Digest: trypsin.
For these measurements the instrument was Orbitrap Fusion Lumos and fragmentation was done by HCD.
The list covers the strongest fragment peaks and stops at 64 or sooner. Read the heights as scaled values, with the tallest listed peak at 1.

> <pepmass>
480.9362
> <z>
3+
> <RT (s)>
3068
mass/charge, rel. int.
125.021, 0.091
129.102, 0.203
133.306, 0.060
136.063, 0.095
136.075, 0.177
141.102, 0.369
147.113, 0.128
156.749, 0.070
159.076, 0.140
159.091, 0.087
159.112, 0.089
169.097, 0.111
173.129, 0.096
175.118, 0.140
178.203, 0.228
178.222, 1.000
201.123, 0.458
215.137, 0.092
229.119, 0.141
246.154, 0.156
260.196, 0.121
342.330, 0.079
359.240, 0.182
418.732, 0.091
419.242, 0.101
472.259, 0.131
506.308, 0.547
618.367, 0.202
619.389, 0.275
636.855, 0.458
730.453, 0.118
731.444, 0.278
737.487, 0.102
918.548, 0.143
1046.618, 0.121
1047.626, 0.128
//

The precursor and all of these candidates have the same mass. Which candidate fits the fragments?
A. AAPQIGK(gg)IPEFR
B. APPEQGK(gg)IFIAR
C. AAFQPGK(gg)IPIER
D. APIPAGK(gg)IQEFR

Select B (APPEQGK(gg)IFIAR). Matched b and y ions: 1 for A, 9 for B, 1 for C and 3 for D.

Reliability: almost certain
Identified fragments: 175.12 -> y1 +R, 246.15 -> y2 +A, 359.24 -> y3 +I, 506.31 -> y4 +F, 619.39 -> y5 +I, 918.55 -> y7 +GK(gg), 1046.62 -> y8 +Q, 636.86 -> y10++ +PE, 169.10 -> b2 +AP, 141.10 -> a2, 1047.63 -> y8 13C